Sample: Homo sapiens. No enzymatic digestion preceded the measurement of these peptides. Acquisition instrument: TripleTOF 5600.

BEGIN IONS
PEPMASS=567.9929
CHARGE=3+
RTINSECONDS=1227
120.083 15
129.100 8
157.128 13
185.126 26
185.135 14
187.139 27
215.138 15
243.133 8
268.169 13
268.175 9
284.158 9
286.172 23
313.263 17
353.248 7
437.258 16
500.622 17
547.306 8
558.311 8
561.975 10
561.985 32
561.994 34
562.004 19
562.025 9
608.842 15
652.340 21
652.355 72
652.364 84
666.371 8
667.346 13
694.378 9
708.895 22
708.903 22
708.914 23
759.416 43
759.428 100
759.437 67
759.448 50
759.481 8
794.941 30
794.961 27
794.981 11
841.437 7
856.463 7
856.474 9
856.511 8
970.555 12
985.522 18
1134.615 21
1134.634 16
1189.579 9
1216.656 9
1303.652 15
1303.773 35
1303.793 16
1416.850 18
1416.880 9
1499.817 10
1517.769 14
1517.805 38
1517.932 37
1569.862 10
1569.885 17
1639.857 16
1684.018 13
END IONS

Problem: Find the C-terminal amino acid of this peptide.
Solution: A, that is, alanine.

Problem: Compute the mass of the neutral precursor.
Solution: Evaluating 3 × (m/z − 1.00728) gives 1700.957 Da.

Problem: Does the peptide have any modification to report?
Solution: No, none.

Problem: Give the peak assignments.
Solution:
- 759.428: y14++
- 652.355: y12++
- 561.994: prec-H2O+++
- 794.941: y15++
- 185.126: b2
- 286.172: b3
- 708.903: y13++
- 985.522: y9-NH3
- 437.258: y8++
- 120.083: imm(F)
- 608.842: y11++
- 268.169: b3-H2O
- 1499.817: y14-H2O
- 856.474: y8-NH3
- 1216.656: y11
- 547.306: y5
- 558.311: y10++

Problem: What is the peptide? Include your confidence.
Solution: LATISTLEAVRGRPFA
How sure: 99%
Runners-up: nothing close

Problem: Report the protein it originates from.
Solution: Protein CREG1 (CREG1, O75629), residues 71 to 86.

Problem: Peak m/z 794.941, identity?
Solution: The identity of the m/z 794.941 peak is y15++: the last 15 residues (ATISTLEAVRGRPFA), charge 2+.

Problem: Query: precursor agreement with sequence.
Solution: That is an error of -0.3 ppm, since the calculated m/z is 567.9931.